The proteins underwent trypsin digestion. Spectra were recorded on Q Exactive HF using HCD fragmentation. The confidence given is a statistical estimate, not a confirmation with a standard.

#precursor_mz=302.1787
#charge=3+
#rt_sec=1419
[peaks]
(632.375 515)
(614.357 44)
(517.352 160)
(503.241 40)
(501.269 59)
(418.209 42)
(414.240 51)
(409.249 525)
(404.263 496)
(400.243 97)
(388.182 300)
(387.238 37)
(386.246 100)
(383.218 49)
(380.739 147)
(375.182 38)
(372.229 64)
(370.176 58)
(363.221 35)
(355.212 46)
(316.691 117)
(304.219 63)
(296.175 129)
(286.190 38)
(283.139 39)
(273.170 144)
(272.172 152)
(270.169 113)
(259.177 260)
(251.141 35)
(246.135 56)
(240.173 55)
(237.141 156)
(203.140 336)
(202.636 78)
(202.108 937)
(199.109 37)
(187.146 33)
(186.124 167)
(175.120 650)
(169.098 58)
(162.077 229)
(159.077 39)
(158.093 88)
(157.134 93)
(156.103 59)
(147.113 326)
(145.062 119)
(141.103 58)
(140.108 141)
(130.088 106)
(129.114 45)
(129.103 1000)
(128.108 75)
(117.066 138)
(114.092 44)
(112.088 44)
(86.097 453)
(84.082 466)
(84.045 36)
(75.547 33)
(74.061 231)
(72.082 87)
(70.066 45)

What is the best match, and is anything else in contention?
SGKDLTKR
P(correct): 99%
Could also be: n/a

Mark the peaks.
175.120  y(1)
404.263  y(3)
202.636  y(3)++
517.352  y(4)
259.177  y(4)++
632.375  y(5)
316.691  y(5)++
380.739  y(6)++
409.249  y(7)++
273.170  y(7)+++
145.062  b(2)
388.182  b(4)
501.269  b(5)
251.141  b(5)++
158.093  y(1)-NH3
286.190  y(2)-NH3
387.238  y(3)-NH3
372.229  y(6)-NH3++
400.243  y(7)-H2O++
370.176  b(4)-H2O
117.066  a(2)
296.175  p-H2O+++
186.124  GK internal
74.061  T immonium
84.082  K-NH3 immonium
86.097  L/I immonium
112.088  R-NH3 immonium
129.114  R immonium